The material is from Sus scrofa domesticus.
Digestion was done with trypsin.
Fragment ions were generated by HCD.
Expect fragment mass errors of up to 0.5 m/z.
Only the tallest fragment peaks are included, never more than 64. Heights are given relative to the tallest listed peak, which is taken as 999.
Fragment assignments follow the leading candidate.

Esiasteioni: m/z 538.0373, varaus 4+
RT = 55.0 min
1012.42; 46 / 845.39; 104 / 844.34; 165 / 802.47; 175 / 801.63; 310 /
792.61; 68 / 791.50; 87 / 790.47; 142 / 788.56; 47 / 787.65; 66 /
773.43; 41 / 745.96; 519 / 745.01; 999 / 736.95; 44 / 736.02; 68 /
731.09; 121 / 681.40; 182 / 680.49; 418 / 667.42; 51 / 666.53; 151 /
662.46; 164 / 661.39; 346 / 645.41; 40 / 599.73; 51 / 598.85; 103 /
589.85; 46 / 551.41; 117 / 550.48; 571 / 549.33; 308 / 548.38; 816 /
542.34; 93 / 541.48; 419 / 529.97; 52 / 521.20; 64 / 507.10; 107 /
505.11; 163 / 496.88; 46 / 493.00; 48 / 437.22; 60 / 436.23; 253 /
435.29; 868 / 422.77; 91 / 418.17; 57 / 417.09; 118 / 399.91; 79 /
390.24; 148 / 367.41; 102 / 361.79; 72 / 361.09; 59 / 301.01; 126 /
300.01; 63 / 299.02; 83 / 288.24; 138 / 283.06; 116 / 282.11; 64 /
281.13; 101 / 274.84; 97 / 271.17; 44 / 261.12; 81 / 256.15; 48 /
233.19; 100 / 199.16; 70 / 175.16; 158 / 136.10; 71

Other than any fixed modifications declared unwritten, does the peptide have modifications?
Negative.

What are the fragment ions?
175.16 → y1
288.24 → y2
435.29 → y3
548.38 → y4
274.84 → y4^2+
661.39 → y5
790.47 → y6
844.34 → b7
422.77 → b7^2+
1012.42 → b9
507.10 → b9^2+
550.48 → b10^2+
367.41 → b10^3+
598.85 → b11^2+
680.49 → b12^2+
745.01 → b13^2+
801.63 → b14^2+
271.17 → y2-NH3
773.43 → y6-NH3
541.48 → b10-H2O^2+
589.85 → b11-H2O^2+
736.02 → b13-H2O^2+
436.23 → y3 isotope
549.33 → y4 isotope
662.46 → y5 isotope
791.50 → y6 isotope
845.39 → b7 isotope

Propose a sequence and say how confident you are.
YKRDSGHPASPYEIIFLR
Confidence: firm, 99%
Close rivals: none

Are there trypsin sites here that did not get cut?
The peptide has 2, after K2 and R3.

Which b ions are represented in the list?
b7, b9, b10, b11, b12, b13 and b14.